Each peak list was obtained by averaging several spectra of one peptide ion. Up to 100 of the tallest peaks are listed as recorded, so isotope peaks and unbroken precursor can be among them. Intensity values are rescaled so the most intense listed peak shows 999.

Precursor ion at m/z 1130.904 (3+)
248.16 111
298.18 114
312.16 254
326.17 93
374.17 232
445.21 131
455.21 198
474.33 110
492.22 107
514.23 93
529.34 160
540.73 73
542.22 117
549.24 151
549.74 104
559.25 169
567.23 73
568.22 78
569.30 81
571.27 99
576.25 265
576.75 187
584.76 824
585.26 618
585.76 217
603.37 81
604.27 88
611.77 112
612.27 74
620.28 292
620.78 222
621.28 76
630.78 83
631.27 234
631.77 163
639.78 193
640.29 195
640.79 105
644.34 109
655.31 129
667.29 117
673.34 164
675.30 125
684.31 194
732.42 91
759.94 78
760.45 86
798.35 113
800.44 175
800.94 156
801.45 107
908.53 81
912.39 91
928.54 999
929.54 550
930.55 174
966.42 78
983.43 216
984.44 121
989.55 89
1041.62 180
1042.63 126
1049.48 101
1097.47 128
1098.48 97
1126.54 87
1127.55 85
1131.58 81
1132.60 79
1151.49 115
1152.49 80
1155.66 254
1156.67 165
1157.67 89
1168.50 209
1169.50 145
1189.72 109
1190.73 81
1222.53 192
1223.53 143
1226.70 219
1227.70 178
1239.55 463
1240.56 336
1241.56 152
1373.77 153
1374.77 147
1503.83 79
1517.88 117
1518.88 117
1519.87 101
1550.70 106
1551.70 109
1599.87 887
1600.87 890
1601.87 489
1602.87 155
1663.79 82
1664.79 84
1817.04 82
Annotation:
248.16  y2+ +TK
474.33  y4+ +LI
603.37  y5+ +E
928.54  y8+ +PVE
1041.62  y9+ +L
1155.66  y10+ +N
1226.70  y11+ +A
1373.77  y12+ +F
1599.87  y14+ +PE
800.44  y14++
326.17  int. PVE
374.17  int. PEF
445.21  int. PEFA
455.21  int. PVEE
559.25  int. PEFAN
800.94  y14++ M+1
801.45  y14++ M+2
929.54  y8+ M+1
930.55  y8+ M+2
1042.63  y9+ M+1
1156.67  y10+ M+1
1157.67  y10+ M+2
1227.70  y11+ M+1
1374.77  y12+ M+1
1600.87  y14+ M+1
1601.87  y14+ M+2
1602.87  y14+ M+3
Rank 1: HHQTYVNNAN(deam)AALENLPEFANLPVEELITK
Probability: 0.25
Runners-up: HHQTYVN(deam)NANAALENLPEFANLPVEELITK (prob. 0.25); HHQTYVNN(deam)ANAALENLPEFANLPVEELITK (prob. 0.20); HHQTYVNNANAALEN(deam)LPEFANLPVEELITK (prob. 0.20)
Same sequence; the site is what is uncertain.

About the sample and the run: Sample organism: Escherichia coli. The technique used to fragment the peptides was HCD.